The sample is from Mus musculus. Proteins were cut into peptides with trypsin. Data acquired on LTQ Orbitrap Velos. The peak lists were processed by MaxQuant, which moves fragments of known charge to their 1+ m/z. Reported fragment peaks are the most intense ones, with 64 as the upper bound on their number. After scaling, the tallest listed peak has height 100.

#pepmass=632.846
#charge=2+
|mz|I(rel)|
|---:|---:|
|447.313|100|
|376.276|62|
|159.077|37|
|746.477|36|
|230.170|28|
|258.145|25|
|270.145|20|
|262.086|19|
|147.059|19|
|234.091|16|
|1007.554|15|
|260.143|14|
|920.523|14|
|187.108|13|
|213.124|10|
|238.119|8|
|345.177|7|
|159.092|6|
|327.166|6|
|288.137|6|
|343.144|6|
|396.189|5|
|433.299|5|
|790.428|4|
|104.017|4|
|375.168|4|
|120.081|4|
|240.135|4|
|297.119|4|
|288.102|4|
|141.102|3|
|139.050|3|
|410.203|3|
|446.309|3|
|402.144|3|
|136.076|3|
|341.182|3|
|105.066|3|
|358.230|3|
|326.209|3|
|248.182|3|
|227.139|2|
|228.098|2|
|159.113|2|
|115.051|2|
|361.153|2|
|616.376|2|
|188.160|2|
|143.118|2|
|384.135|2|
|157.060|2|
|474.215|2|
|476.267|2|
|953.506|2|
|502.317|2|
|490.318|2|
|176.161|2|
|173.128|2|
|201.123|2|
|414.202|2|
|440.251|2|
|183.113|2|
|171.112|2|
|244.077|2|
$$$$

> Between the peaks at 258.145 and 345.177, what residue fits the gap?
Observed 87.032, residue mass 87.032, matched to serine (S).

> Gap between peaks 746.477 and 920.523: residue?
The spacing of 174.046 matches cysteine (C) with propionamide, whose residue mass is 174.046.

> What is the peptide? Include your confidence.
SAVSC[+71.0371]LWAK[+229.1629] 0.90

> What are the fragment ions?
m/z 376.276: y1 +K[+229.1629]
m/z 447.313: y2 +A
m/z 746.477: y4 +LW
m/z 920.523: y5 +C[+71.0371]
m/z 1007.554: y6 +S
m/z 159.077: b2 +SA
m/z 258.145: b3 +V
m/z 345.177: b4 +S
m/z 240.135: b3-H2O
m/z 327.166: b4-H2O
m/z 143.118: AV-CO internal
m/z 159.113: VS-CO internal
m/z 171.112: AV internal
m/z 187.108: VS internal
m/z 234.091: SC[+71.0371]-CO internal
m/z 244.077: SC[+71.0371]-H2O internal
m/z 260.143: C[+71.0371]L-CO internal
m/z 262.086: SC[+71.0371] internal
m/z 288.137: C[+71.0371]L internal
m/z 343.144: VSC[+71.0371]-H2O internal
m/z 361.153: VSC[+71.0371] internal
m/z 375.168: SC[+71.0371]L internal
m/z 474.215: C[+71.0371]LW internal
m/z 159.092: immonium W
m/z 230.170: intact tag

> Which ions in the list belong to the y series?
y1, y2, y4, y5 and y6.

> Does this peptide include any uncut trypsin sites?
Zero.

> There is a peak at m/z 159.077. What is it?
m/z 159.077 corresponds to b2, i.e. the first 2 residues (SA), charge 1+.

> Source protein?
Hemoglobin subunit beta-2 (Hbb-b2, P02089), residues 10 to 18; number of other genes with the same peptide: 1.